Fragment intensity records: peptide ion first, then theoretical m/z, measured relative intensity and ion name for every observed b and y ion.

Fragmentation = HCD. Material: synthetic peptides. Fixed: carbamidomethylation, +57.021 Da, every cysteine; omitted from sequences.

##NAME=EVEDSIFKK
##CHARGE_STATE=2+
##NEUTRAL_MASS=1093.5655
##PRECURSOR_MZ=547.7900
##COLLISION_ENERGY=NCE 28
mass | Rel. Int. | label
----- | ----- | -----
737.419 | 100 | y6
147.113 | 89 | y1
866.462 | 72 | y7
622.392 | 64 | y5
422.276 | 40 | y3
275.208 | 31 | y2
433.735 | 25 | y7²⁺
229.118 | 15 | b2
535.360 | 12 | y4
483.269 | 12 | y8²⁺
369.213 | 11 | y6²⁺
311.700 | 8 | y5²⁺
END

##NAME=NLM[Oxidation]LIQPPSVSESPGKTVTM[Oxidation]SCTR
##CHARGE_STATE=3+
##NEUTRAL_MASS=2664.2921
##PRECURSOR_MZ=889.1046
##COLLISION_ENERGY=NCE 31
mass | Rel. Int. | label
----- | ----- | -----
968.959 | 100 | y18²⁺
375.170 | 71 | b3
488.254 | 43 | b4
228.134 | 18 | b2
601.338 | 14 | b5
1253.598 | 12 | y11
920.432 | 9 | y17²⁺
175.119 | 7 | y1
1032.988 | 7 | y19²⁺
729.396 | 5 | b6
1089.530 | 5 | y20²⁺
1340.630 | 5 | y12
870.381 | 4 | y7
971.428 | 4 | y8
1556.704 | 4 | y14
771.312 | 3 | y6
627.302 | 3 | y11²⁺
871.906 | 3 | y16²⁺
END

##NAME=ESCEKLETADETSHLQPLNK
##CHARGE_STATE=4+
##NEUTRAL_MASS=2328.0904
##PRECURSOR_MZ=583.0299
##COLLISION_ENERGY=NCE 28
mass | Rel. Int. | label
----- | ----- | -----
583.812 | 100 | y10²⁺
641.325 | 94 | y11²⁺
727.368 | 46 | y13²⁺
676.844 | 42 | y12²⁺
471.293 | 40 | y4
705.013 | 24 | y18³⁺
147.113 | 16 | y1
519.291 | 15 | y9²⁺
261.156 | 15 | y2
608.655 | 14 | y16³⁺
734.023 | 12 | y19³⁺
217.082 | 11 | b2
791.889 | 11 | y14²⁺
712.435 | 9 | y6
599.351 | 5 | y5
425.251 | 5 | y7²⁺
651.669 | 4 | y17³⁺
485.248 | 4 | y13³⁺
END

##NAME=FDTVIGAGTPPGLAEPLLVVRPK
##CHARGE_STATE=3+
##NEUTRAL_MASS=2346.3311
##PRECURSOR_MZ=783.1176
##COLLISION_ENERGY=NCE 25
mass | Rel. Int. | label
----- | ----- | -----
743.461 | 100 | y14²⁺
886.525 | 79 | y18²⁺
943.067 | 38 | y19²⁺
822.496 | 32 | y16²⁺
463.219 | 22 | b4
364.150 | 22 | b3
858.014 | 15 | y17²⁺
793.985 | 12 | y15²⁺
576.303 | 11 | b5
921.624 | 7 | y8
461.316 | 6 | y8²⁺
263.103 | 6 | b2
704.361 | 5 | b7
598.404 | 3 | y5
992.601 | 3 | y20²⁺
862.430 | 3 | b9
633.324 | 3 | b6
1485.915 | 2 | y14
1388.862 | 2 | y13
499.335 | 2 | y4
694.935 | 2 | y13²⁺
1121.704 | 2 | y10
711.488 | 2 | y6
761.383 | 2 | b8
1050.667 | 2 | y9
244.166 | 2 | y2
400.267 | 2 | y3
1043.125 | 1 | y21²⁺
525.837 | 1 | y9²⁺
561.356 | 1 | y10²⁺
824.572 | 1 | y7
1426.721 | 1 | b15
1234.788 | 1 | y11
1101.120 | 1 | b22²⁺
147.113 | 1 | y1
END

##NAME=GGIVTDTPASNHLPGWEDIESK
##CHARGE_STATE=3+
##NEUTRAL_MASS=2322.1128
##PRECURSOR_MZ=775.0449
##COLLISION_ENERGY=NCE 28
mass | Rel. Int. | label
----- | ----- | -----
998.966 | 100 | y18²⁺
228.134 | 64 | b3
1048.500 | 39 | y19²⁺
1060.495 | 39 | y9
840.405 | 38 | y15²⁺
948.442 | 33 | y17²⁺
890.929 | 25 | y16²⁺
327.203 | 19 | b4
234.145 | 11 | y2
428.250 | 7 | b5
476.271 | 7 | y4
530.751 | 5 | y9²⁺
644.325 | 5 | b7
1173.579 | 4 | y10
363.187 | 4 | y3
720.341 | 4 | y6
756.360 | 3 | y13²⁺
591.298 | 3 | y5
963.442 | 3 | y8
147.113 | 3 | y1
543.277 | 3 | b6
1310.638 | 2 | y11
791.878 | 2 | y14²⁺
906.420 | 2 | y7
1424.680 | 1 | y12
587.293 | 1 | y10²⁺
712.844 | 1 | y12²⁺
632.320 | 1 | b13²⁺
END

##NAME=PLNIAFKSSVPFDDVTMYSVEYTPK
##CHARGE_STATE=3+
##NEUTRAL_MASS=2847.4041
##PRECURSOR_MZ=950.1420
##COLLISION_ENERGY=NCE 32
mass | Rel. Int. | label
----- | ----- | -----
325.187 | 100 | b3
244.166 | 78 | y2
1218.571 | 68 | y10
211.144 | 59 | b2
986.483 | 54 | y8
1057.604 | 48 | b10
823.420 | 45 | y7
1117.523 | 38 | y9
766.393 | 30 | b14²⁺
345.213 | 28 | y3
509.308 | 27 | b5
656.377 | 26 | b6
438.271 | 24 | b4
147.113 | 23 | y1
508.277 | 21 | y4
637.319 | 17 | y5
736.388 | 16 | y6
871.504 | 13 | b8
958.536 | 12 | b9
1791.815 | 12 | y15
1351.656 | 11 | b24²⁺
END